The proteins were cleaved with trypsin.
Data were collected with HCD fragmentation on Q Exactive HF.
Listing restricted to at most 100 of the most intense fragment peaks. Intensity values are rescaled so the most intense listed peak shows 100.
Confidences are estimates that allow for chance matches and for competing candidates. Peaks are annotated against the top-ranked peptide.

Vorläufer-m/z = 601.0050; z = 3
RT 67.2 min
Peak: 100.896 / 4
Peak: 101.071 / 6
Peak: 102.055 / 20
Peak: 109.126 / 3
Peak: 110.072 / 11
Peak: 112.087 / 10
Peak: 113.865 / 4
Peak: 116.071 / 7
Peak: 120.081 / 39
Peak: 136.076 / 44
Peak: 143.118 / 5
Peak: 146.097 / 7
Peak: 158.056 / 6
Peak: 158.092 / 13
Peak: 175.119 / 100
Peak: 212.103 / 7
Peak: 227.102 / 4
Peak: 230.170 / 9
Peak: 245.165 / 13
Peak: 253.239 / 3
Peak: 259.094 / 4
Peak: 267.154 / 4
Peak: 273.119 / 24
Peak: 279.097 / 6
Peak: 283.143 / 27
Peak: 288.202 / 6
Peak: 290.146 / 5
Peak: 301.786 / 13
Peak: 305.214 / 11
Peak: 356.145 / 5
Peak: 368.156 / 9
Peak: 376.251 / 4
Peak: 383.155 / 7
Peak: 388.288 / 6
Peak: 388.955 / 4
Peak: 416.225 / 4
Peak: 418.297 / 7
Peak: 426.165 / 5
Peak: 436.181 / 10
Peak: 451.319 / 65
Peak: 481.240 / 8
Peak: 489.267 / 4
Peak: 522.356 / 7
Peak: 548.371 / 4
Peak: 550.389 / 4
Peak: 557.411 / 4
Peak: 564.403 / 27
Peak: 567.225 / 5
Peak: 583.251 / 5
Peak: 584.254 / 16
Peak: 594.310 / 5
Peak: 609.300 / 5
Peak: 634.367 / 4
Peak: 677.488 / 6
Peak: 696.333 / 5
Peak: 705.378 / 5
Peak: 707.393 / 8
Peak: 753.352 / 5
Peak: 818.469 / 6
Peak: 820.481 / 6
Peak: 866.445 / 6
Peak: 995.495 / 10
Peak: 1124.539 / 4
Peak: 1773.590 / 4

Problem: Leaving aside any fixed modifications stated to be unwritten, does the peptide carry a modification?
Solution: Yes. Modification entry: a TMTpro tag on K13.

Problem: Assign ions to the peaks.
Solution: imm. Q 101.071; imm. E 102.055; imm. H 110.072; int. QSG 273.119; whole tag 305.214; b3 368.156; y1 451.319; b4 481.240; y2 564.403; b5 609.300; y3 677.488; b6 696.333; b7 753.352; b8 866.445

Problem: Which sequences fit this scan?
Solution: {"TEHIQSGLEELIK[+304.2071]": 0.99}